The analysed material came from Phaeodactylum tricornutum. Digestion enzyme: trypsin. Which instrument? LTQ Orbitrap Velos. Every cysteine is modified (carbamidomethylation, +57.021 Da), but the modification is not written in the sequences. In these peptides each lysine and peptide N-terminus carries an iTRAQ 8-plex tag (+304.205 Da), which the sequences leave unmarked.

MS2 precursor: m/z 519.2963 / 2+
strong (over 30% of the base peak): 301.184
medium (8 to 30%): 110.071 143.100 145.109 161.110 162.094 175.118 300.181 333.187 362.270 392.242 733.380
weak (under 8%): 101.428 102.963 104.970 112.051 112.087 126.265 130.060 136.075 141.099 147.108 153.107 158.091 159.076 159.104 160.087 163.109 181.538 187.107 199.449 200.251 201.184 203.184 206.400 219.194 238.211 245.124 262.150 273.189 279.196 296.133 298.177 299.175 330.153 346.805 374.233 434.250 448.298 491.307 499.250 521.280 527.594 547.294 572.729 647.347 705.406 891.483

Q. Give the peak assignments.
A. 112.087 [imm R-NH3], 158.091 [y1-NH3], 175.118 [y1], 245.124 [y2-NH3], 262.150 [y2], 333.187 [y3], 392.242 [b1], 491.307 [b2], 705.406 [b4]

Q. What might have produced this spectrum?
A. SVVDASR
Chance of being right: 95%

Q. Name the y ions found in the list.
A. y1, y2 and y3.

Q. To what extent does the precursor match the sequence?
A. Compared with the calculated m/z (519.2983), the error amounts to -3.8 ppm.